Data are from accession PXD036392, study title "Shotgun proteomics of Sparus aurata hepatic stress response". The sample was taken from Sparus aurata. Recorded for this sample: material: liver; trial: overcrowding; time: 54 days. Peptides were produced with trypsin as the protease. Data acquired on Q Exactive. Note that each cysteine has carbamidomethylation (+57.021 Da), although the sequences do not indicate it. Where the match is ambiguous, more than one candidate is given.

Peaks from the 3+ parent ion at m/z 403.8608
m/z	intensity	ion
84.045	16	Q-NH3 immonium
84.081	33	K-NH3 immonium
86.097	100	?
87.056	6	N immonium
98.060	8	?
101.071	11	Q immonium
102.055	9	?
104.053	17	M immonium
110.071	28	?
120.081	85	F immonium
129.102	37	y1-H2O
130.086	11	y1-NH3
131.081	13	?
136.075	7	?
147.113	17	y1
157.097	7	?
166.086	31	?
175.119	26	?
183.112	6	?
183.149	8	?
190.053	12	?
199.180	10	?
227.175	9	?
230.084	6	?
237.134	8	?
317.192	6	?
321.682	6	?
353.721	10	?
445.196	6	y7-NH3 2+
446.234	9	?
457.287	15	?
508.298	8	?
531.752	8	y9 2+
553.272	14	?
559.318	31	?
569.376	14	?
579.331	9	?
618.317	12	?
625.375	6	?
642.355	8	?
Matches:
#1 FGVQNDRMDK | 60%
Observed mass: 1208.561 Da